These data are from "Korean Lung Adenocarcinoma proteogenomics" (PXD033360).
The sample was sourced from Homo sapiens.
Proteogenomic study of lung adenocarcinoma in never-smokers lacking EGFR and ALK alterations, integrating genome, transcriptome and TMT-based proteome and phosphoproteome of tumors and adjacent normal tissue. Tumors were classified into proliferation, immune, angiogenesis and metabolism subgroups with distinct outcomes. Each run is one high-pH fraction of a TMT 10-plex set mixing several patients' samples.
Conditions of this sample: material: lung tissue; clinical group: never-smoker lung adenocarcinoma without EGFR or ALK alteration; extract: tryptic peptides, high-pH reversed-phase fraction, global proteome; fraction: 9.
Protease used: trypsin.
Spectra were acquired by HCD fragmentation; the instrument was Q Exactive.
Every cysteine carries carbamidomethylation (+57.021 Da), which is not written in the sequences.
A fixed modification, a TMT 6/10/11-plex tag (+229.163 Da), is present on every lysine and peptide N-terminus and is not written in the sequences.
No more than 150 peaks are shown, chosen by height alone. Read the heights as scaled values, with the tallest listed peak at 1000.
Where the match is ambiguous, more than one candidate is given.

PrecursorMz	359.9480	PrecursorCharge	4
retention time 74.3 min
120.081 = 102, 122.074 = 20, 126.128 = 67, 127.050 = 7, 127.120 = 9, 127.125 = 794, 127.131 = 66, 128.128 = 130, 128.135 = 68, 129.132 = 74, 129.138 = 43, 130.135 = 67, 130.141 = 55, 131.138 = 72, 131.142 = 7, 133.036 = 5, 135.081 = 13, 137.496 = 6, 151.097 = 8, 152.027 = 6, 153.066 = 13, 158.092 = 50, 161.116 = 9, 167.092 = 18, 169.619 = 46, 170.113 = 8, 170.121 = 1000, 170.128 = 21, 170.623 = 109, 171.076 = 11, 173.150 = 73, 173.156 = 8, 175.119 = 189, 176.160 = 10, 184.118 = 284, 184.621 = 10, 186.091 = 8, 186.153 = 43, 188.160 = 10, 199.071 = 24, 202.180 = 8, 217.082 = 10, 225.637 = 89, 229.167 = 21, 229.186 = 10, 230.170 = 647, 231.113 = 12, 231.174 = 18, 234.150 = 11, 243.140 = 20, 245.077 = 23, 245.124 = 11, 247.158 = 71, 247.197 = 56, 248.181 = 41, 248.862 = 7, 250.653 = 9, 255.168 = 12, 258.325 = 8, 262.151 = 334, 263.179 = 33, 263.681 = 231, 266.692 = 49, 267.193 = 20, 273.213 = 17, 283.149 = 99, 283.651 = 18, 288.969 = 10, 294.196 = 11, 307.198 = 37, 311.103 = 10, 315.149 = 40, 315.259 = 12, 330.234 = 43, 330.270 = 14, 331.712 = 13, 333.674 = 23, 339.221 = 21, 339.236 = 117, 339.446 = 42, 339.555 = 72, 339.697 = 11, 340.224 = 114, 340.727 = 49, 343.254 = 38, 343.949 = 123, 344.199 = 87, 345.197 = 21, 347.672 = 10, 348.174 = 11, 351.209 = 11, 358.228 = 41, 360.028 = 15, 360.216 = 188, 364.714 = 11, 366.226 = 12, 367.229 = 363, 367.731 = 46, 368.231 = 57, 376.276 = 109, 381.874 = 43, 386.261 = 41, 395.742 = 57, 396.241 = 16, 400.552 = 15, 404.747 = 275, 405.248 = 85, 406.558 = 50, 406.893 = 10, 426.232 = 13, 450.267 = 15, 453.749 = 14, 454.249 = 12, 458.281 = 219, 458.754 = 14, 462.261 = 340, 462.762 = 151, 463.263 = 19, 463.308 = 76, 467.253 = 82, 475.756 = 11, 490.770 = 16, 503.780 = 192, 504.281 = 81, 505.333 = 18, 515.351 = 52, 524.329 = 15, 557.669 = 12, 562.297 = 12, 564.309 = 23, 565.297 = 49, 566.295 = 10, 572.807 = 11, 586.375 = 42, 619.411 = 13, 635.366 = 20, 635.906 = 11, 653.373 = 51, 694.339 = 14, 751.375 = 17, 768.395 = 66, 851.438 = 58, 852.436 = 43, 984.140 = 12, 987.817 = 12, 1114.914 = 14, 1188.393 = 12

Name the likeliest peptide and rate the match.
#1 HM(+15.99)DEFKR (99%)

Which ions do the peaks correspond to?
m/z 120.081: F immonium
m/z 126.128: reporter
m/z 127.120: reporter
m/z 127.125: reporter
m/z 127.131: reporter
m/z 128.128: reporter
m/z 128.135: reporter
m/z 129.132: reporter
m/z 129.138: reporter
m/z 130.135: reporter
m/z 130.141: reporter
m/z 131.138: reporter
m/z 131.142: reporter
m/z 158.092: y1-NH3
m/z 175.119: y1
m/z 184.118: b1^2
m/z 184.621: b1^2+i
m/z 230.170: cleaved tag
m/z 231.174: cleaved tag+i
m/z 266.692: y2^2
m/z 267.193: y2^2+i
m/z 315.149: b3^2
m/z 331.712: y3-NH3^2
m/z 339.236: a1
m/z 340.224: y3^2
m/z 340.727: y3^2+i
m/z 343.949: parent-CH4SO^4
m/z 344.199: parent-CH4SO^4+i
m/z 367.229: b1
m/z 368.231: b1+i
m/z 395.742: y4-H2O^2
m/z 396.241: y4-H2O^2+i
m/z 404.747: y4^2
m/z 405.248: y4^2+i
m/z 450.267: b2-CH4SO
m/z 453.749: y5-NH3^2
m/z 454.249: y5-NH3^2+i
m/z 462.261: y5^2
m/z 462.762: y5^2+i
m/z 463.263: y5^2+2i
m/z 515.351: y2-NH3
m/z 565.297: b3-CH4SO
m/z 566.295: b3-CH4SO+i
m/z 694.339: b4-CH4SO